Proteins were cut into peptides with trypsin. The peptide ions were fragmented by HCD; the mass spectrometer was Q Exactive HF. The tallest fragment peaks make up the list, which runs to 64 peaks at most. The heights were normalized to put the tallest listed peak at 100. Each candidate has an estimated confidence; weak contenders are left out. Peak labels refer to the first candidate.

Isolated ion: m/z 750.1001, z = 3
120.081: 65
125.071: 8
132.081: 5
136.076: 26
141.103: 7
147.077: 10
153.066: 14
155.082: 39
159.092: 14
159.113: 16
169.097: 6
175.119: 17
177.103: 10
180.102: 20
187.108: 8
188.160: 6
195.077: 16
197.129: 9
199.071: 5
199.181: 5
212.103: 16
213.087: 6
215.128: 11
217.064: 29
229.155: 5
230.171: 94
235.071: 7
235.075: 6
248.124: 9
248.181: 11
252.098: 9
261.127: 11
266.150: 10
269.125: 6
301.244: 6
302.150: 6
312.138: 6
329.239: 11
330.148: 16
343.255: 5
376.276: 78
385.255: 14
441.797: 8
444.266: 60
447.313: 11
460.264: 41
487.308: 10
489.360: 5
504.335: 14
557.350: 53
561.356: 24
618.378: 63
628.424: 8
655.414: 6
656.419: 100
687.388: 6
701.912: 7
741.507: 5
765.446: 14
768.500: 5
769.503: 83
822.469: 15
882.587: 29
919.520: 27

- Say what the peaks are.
  376.276: y1+ +K[TMT6plex]
504.335: y2+ +Q
561.356: y3+ +G
618.378: y4+ +G
765.446: y5+ +F
822.469: y6+ +G
919.520: y7+ +P
460.264: y7++
329.239: b1+ +[TMT6plex]-V
444.266: b2+ +D
557.350: b3+ +I
656.419: b4+ +V
769.503: b5+ +L
882.587: b6+ +L
487.308: y2-NH3+
301.244: a1+
628.424: a4+
741.507: a5+
155.082: int PG
159.113: int SV-CO
169.097: int SV-H2O
187.108: int SV
212.103: int NP
217.064: int M[Oxidation]S-H2O
235.075: int M[Oxidation]S
261.127: int LM[Oxidation]
269.125: int NPG
302.150: int PGF
120.081: Imm-F
230.171: whole tag

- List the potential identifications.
  [TMT6plex]-VDIVLLM[Oxidation]SVNPGFGGQK[TMT6plex]
Match confidence: near certain
Other possibilities: n/a

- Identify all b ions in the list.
  b1, b2, b3, b4, b5 and b6.